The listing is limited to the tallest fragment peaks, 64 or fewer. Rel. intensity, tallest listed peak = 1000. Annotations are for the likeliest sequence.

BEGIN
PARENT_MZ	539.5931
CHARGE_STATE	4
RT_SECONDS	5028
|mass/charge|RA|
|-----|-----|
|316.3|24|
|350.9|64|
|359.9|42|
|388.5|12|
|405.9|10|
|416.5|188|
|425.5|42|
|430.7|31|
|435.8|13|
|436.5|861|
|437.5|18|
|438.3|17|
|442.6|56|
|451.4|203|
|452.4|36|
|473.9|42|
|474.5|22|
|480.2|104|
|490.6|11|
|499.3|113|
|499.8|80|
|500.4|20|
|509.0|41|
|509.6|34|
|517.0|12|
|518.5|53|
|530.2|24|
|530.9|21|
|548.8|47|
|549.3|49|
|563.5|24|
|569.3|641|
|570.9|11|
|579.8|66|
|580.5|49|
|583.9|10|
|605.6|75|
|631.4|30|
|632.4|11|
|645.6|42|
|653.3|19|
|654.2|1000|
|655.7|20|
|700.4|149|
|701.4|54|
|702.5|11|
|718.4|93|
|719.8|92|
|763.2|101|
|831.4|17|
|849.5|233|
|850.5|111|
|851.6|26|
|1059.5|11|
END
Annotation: 451.4 y(1), 499.3 y(3)^2, 605.6 y(5)^2, 654.2 y(6)^2, 436.5 y(6)^3, 719.8 y(7)^2, 480.2 y(7)^3, 763.2 y(8)^2, 518.5 b(2), 631.4 b(3), 718.4 b(4), 849.5 b(5), 425.5 b(5)^2, 473.9 b(6)^2, 700.4 b(4)-18, 416.5 b(5)-18^2, 452.4 y(1)+i, 632.4 b(3)+i, 850.5 b(5)+i
What it could be: {"(+304.21)-NVLSMPIVNK(+304.21)K(+304.21)": "99%"}
Mass error: +2.4 ppm | Intensity explained: 68% | Bond coverage: 7 of 10 | Observed mass: 2154.343 Da

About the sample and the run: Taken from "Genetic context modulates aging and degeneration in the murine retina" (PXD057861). In terms of species, the sample is from Mus musculus. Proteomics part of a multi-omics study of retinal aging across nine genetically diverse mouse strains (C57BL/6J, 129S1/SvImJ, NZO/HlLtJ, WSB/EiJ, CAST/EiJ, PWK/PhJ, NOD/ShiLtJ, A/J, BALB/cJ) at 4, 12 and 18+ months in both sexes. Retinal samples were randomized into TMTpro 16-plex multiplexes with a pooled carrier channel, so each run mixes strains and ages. The sample: material: retina; mixed conditions: nine mouse strains at 4, 12 and 18 months, both sexes, plus pooled carrier channel. Proteolysis was carried out with trypsin. MS/MS on Orbitrap Eclipse, fragmentation by CID. Low-resolution MS/MS; allow 0.5 m/z on fragment masses.